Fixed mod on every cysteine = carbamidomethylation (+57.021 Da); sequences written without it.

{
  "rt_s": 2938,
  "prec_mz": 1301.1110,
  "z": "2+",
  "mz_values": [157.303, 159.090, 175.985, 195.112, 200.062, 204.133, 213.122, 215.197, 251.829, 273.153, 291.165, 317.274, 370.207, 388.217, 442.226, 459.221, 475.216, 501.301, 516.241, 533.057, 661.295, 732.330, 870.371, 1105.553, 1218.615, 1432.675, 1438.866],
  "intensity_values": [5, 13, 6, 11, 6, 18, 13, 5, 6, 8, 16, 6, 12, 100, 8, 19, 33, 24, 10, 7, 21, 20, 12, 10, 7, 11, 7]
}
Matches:
1) (ac)-LGFDWASSLYHLSYGM(ox)VDLPSGK | about even
Peaks accounted for: imm. W at 159.090 | b2-H2O+ at 195.112 | y2+ at 204.133 | b2+ at 213.122 | y3-H2O+ at 273.153 | y3+ at 291.165 | y4-H2O+ at 370.207 | y4+ at 388.217 | b4+ at 475.216 | y5+ at 501.301 | b5+ at 661.295 | b6+ at 732.330 | y11-CH4SO+ at 1105.553 | b12+ at 1432.675

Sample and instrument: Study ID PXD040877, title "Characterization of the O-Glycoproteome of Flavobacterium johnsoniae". Taxon: Flavobacterium johnsoniae UW101. Recorded for this sample: strain: UW101; material: soluble fraction; extract: SDS-PAGE gel bands, trypsin digest. The digest was prepared with trypsin. For these measurements the instrument was Orbitrap Fusion Lumos.